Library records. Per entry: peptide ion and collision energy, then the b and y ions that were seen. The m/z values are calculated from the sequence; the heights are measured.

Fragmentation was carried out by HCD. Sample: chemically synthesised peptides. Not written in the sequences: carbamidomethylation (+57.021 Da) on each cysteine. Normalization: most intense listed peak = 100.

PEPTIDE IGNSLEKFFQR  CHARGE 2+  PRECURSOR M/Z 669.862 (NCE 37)
171.113 21 b2
175.119 36 y1
285.156 15 b3
303.178 15 y2
363.208 6 y5^2+
372.188 16 b4
427.730 3 y6^2+
450.246 39 y3
484.272 7 y7^2+
485.272 2 b5
518.777 5 b9^2+
527.788 21 y8^2+
584.809 13 y9^2+
597.314 83 y4
613.320 39 y10^2+
725.409 81 y5
854.452 100 y6
889.478 1 b8
967.536 41 y7
1036.546 5 b9
1054.568 30 y8
1168.611 10 y9
1225.632 22 y10

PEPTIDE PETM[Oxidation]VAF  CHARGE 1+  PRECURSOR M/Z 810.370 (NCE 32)
227.103 26 b2
328.150 52 b3
475.186 100 b4
574.254 43 b5
645.291 20 b6

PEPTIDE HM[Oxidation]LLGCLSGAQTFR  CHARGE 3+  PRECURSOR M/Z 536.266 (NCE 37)
175.119 20 y1
256.138 5 b4^2+
284.649 2 b5^2+
285.102 24 b2
322.187 11 y2
398.186 24 b3
423.235 26 y3
464.723 2 b8^2+
511.270 28 b4
551.294 30 y4
568.291 30 b5
605.306 1 y11^2+
622.331 17 y5
679.352 80 y6
728.322 43 b6
766.384 100 y7
841.406 4 b7
879.468 14 y8

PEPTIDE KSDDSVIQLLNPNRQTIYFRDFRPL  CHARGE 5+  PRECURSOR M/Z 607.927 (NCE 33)
132.102 2 y1
216.134 1 b2
229.155 7 y2
331.161 4 b3
373.190 4 b7^2+
437.219 3 b8^2+
446.188 8 b4
493.761 2 b9^2+
532.324 23 y4
533.220 16 b5
557.296 2 y8^2+
570.304 2 b15^3+
575.978 1 y13^3+
608.329 47 y14^3+
632.289 75 b6
646.343 50 y15^3+
647.351 11 y5
664.362 1 y10^2+
684.038 78 y16^3+
721.732 86 y17^3+
728.391 3 y11^2+
745.373 18 b7
764.418 100 y18^3+
797.092 2 b20^3+
802.113 17 y19^3+
803.452 1 y6
873.431 8 b8
986.515 2 b9

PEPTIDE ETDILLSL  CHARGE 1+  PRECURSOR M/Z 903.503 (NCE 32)
219.134 14 y2
231.098 7 b2
346.124 100 b3
459.209 94 b4
572.293 61 b5
685.377 8 b6

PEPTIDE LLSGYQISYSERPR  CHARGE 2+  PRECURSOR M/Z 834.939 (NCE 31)
175.119 19 y1
227.175 39 b2
272.172 66 y2
314.207 9 b3
371.229 9 b4
428.273 58 y3
504.267 11 y8^2+
534.292 8 b5
557.315 6 y4
568.296 11 y9^2+
644.347 20 y5
649.828 12 y10^2+
662.351 30 b6
678.339 34 y11^2+
721.855 100 y12^2+
775.435 14 b7
778.397 38 y13^2+
807.411 17 y6
862.467 3 b8
894.443 50 y7
1007.527 30 y8
1025.530 3 b9
1135.585 22 y9
1241.605 5 b11
1298.649 5 y10
1355.670 8 y11
1397.706 27 b12
1442.702 19 y12
1494.759 6 b13

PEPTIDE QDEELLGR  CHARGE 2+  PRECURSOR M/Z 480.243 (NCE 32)
175.119 24 y1
229.658 2 y4^2+
232.140 100 y2
244.093 12 b2
345.224 99 y3
373.135 3 b3
458.309 85 y4
502.178 2 b4
587.351 53 y5
716.394 59 y6
785.368 1 b7
831.421 34 y7

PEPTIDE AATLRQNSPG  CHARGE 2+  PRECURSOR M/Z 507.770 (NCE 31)
143.081 11 b2
173.092 100 y2
244.129 6 b3
260.124 11 y3
421.728 7 b8^2+
513.314 8 b5
658.327 11 y6
755.416 14 b7
771.411 8 y7
842.448 61 b8
872.458 10 y8

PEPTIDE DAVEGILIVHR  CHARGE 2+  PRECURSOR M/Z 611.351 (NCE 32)
175.119 16 y1
187.071 56 b2
286.140 42 b3
312.178 16 y2
319.211 3 y5^2+
375.753 1 y6^2+
404.264 5 y7^2+
411.246 31 y3
415.182 6 b4
468.785 7 y8^2+
472.204 15 b5
518.319 8 y9^2+
524.330 39 y4
553.838 2 y10^2+
585.288 9 b6
637.414 79 y5
698.372 5 b7
750.498 20 y6
807.520 100 y7
811.456 1 b8
936.562 97 y8
1035.631 10 y9